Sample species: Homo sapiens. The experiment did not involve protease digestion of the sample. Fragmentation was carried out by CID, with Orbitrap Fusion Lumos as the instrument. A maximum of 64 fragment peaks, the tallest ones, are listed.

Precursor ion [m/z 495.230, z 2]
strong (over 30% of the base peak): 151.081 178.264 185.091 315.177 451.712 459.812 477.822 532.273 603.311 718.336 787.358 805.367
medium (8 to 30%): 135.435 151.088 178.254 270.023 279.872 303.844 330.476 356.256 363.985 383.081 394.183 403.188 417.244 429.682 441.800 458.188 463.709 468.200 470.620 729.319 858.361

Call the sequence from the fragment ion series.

Precursor record: m/z 495.230 | charge 2+ | neutral mass 988.445 Da.

Series: y; read from: C-terminus; start: water plus a proton (19.018):
y ion 417.244: +398.226 = a gap that this step does not resolve
y ion 532.273: +115.029 = D
y ion 603.311: +71.038 = A
y ion 718.336: +115.025 = D
y ion 805.367: +87.031 = S
Taking the last y ion from MH+ leaves 184.09 = a gap that fits P + S (order open)

We read the b series from the N-terminus, starting from a proton (1.007):
b2 185.091: +184.084 = a gap that fits P + S (order open)
b ion 458.188: +273.097 = a gap that fits S + W (order open)
b ion 729.319: +271.131 = a gap that fits D + R (order open)
b ion 858.361: +129.042 = E
Gap between the last b ion and the whole peptide (MH+, less water): 113.08 = L/I

The complement of y 417.244 lies 156.10 from b 729.319: R

These singly charged ions give only part of the sequence: <gap 184.084>SDADREL. Leu and Ile weigh the same, so both are written L.

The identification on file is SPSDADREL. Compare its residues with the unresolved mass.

SP weighs 184.085, for the gap of 184.084.
The peptide's calculated mass is 988.446 Da.

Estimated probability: 0.99
Ions assigned: 417.244 = y3+; 532.273 = y4+; 603.311 = y5+; 718.336 = y6+; 805.367 = y7+; 403.188 = y7++; 451.712 = y8++; 185.091 = b2+; 458.188 = b5+; 729.319 = b7+; 858.361 = b8+; 429.682 = b8++; 787.358 = y7-H2O+; 394.183 = y7-H2O++